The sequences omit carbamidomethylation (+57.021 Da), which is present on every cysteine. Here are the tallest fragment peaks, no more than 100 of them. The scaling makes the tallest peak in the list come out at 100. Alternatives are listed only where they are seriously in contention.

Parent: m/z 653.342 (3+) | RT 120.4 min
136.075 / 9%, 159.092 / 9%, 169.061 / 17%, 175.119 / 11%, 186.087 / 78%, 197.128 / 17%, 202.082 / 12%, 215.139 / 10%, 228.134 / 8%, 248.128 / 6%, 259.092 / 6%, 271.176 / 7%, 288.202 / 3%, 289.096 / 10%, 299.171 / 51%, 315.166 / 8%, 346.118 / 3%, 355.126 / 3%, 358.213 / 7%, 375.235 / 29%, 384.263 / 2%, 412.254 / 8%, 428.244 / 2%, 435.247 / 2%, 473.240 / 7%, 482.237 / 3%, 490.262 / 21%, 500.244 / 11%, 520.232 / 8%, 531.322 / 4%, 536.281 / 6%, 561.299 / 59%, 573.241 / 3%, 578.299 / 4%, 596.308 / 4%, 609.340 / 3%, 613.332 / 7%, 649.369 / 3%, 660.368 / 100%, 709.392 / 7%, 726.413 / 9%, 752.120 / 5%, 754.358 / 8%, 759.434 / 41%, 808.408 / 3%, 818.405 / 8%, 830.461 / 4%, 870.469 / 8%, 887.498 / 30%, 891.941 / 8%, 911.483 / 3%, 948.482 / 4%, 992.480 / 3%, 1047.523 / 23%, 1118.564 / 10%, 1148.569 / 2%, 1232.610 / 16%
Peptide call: GQIISNINACQVVADSIR (confidence 0.99)
Molecular formula: C81H140N26O28S | Theoretical neutral mass: 1957.0051 Da | Explained intensity: 80% | Cleavages seen: 15 of 17 | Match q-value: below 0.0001 | Species: Caenorhabditis elegans | Precursor neutral mass: 1957.004 Da
Explained peaks:
660.368	y6
186.087	b2
561.299	y5
299.171	b3
759.434	y7
887.498	y8
375.235	y3
1047.523	y9
490.262	y4
169.061	b2-NH3
1232.610	y11
202.082	internal-SN
175.119	y1
289.096	internal-CQ
1118.564	y10
726.413	b7
228.134	internal-NI
412.254	b4
870.469	y8-NH3
315.166	internal-ISN
473.240	y4-NH3
271.176	a3
358.213	y3-NH3
613.332	b6
709.392	b7-NH3
596.308	b6-NH3
911.483	b9
346.118	internal-NAC
288.202	y2
384.263	a4
435.247	y8-H2O 2+

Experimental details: Source species: Caenorhabditis elegans. Sample conditions: material: whole worms; extract: tryptic digest of worm lysate. Proteins were cut into peptides with trypsin. Spectrometer: Q Exactive.